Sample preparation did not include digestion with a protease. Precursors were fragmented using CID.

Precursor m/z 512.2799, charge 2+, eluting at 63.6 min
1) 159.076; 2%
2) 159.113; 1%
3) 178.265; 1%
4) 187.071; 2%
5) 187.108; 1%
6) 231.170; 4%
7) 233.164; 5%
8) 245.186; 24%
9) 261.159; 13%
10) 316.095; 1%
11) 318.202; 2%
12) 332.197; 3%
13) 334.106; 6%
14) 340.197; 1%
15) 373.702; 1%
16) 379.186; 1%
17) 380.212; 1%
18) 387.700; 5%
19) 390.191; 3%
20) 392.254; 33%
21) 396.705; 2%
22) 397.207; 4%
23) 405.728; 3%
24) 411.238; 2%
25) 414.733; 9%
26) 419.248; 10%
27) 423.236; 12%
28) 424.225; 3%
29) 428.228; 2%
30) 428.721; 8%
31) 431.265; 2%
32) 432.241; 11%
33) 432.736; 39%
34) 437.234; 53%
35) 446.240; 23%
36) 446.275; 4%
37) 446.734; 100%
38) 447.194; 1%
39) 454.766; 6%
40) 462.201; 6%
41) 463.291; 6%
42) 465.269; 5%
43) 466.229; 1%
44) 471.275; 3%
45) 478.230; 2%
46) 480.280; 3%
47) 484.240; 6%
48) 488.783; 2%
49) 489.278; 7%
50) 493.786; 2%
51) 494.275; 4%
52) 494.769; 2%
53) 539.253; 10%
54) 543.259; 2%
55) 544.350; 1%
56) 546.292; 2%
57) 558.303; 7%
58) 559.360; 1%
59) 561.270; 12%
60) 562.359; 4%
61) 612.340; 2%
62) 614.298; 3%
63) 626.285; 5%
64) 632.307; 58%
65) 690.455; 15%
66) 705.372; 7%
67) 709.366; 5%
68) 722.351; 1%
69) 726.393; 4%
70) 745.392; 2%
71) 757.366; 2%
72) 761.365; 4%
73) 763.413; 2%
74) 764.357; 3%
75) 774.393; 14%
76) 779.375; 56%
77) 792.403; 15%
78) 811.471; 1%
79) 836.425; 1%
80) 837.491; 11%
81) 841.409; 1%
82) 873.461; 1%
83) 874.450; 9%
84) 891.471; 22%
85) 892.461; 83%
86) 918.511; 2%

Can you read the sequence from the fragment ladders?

The neutral mass of the precursor (m/z 512.2799, 2+) is 1022.545 Da.

The y series is read from the C-terminus and starts from water plus a proton (19.018):
y2 245.186: +226.168 = a mass that would fit L/I + L/I
y3 392.254: +147.068 = F
y4 463.291: +71.037 = A
y5 562.359: +99.068 = V
y6 690.455: +128.096 = K
y7 837.491: +147.036 = M(+15.99)
From the last y ion to the whole peptide (MH+): 186.06 = a gap consistent with W, or A + D, or E + G

b-ion ladder, read starting at the N-terminus, from a single proton (1.007):
b? 187.071: +186.064 = a gap consistent with W, or A + D, or E + G
b? 334.106: +147.035 = M(+15.99)
b? 462.201: +128.095 = K
b? 561.270: +99.069 = V
b? 632.307: +71.037 = A
b? 779.375: +147.068 = F
b? 892.461: +113.086 = L/I
End of the b ladder to MH+ - H2O: 113.08 = L/I

From these steps alone: <186.064>M(ox)KVAFLL. L is written for L/I.

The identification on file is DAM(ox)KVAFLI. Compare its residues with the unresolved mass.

The gap of 186.064 is DA, calculated 186.064.
Calculated mass 1022.547 Da; observed 1022.545 Da.

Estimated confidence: 99%
Peaks accounted for: 245.186 y2, 392.254 y3, 463.291 y4, 562.359 y5, 690.455 y6, 837.491 y7, 419.248 y7++, 454.766 y8++, 187.071 b2, 334.106 b3, 462.201 b4, 561.270 b5, 632.307 b6, 779.375 b7, 390.191 b7++, 892.461 b8, 446.734 b8++, 316.095 b3-H2O, 543.259 b5-H2O, 614.298 b6-H2O, 761.365 b7-H2O, 874.450 b8-H2O, 159.076 a2, 480.280 parent-CH4SO++, 233.164 int. FL-CO, 261.159 int. FL, 332.197 int. AFL, 431.265 int. VAFL, 446.240 int. AM(ox)KV, 446.275 int. KVAF